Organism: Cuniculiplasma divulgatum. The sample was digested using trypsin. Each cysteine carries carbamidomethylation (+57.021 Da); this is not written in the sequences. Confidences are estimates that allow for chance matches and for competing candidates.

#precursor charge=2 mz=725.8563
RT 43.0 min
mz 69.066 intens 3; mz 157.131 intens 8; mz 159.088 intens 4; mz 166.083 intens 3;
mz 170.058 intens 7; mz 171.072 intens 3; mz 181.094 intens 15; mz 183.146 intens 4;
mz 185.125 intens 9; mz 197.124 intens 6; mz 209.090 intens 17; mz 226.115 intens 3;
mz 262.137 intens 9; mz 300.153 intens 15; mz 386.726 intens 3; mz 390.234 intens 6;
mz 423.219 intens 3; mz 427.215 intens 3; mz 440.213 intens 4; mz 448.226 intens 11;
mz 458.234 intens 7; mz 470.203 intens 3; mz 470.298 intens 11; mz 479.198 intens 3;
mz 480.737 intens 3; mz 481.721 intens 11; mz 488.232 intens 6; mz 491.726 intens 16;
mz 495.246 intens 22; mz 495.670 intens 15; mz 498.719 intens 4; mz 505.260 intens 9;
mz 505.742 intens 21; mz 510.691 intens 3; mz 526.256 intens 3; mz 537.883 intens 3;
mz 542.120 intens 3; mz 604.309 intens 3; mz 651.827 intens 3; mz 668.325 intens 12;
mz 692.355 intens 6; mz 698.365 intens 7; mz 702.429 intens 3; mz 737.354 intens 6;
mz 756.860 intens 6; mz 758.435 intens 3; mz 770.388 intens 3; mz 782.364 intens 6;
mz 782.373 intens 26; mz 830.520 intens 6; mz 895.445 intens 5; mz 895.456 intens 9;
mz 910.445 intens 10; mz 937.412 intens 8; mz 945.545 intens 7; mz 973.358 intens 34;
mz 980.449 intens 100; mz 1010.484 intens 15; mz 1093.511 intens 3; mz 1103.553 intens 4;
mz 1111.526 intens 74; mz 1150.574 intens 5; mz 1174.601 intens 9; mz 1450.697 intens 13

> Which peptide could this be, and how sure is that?
EPLTDINYDKDK (prob. 99%)

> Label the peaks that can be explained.
262.137 y2; 390.234 y3; 505.260 y4; 668.325 y5; 782.364 y6; 895.456 y7; 448.226 y7^2; 1010.484 y8; 505.742 y8^2; 1111.526 y9; 488.232 y4-NH3; 1093.511 y9-H2O; 209.090 b2-H2O; 423.219 b4-H2O; 1450.697 precursor; 427.215 internal-PLTD

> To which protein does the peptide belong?
HSP20 family molecular chaperone (CPM_1386, A0A1N5VHN8), residues 92 to 103.